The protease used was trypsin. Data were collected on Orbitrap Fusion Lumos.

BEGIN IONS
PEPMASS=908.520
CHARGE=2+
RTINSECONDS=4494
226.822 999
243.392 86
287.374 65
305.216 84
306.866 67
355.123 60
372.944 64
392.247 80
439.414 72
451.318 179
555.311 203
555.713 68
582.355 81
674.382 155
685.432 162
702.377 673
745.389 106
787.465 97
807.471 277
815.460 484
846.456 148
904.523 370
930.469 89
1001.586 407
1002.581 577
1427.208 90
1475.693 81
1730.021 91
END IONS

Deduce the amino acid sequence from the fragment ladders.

The precursor, m/z 908.520 with charge state 2+, has neutral mass 1815.025 Da.

Here is the y series, read from the C-terminus and starting from water plus a proton (19.018):
y1 451.318: +432.300 = K(+304.21)
y2 582.355: +131.037 = M
y4 807.471: +225.116 = a mass that would fit P + Q
y5 904.523: +97.052 = P
y6 1001.586: +97.063 = P
MH+ minus the last y ion: 814.45 = residues left unassigned

The b ladder begins at 1.007 (a proton) and is read from the N-terminus:
b1 392.247: +391.240 = S with the terminal +304.21
b2 555.311: +163.064 = Y
b3 702.377: +147.066 = F
b4 815.460: +113.083 = L/I

Combined: (tmtpro)-SYFLPP[225.116]MK(tmtpro). These steps give only the mass of each gap. L is written for L/I.

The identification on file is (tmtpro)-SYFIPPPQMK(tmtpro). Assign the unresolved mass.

225.116: PQ, 225.111 by calculation
Total: 1815.025 Da calculated, 1815.025 Da from the precursor.

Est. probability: 99%
Ions assigned: 451.32: y_1, 582.36: y_2, 807.47: y_4, 904.52: y_5, 1001.59: y_6, 392.25: b_1, 555.31: b_2, 702.38: b_3, 815.46: b_4, 674.38: a_3, 787.47: a_4, 305.22: whole tag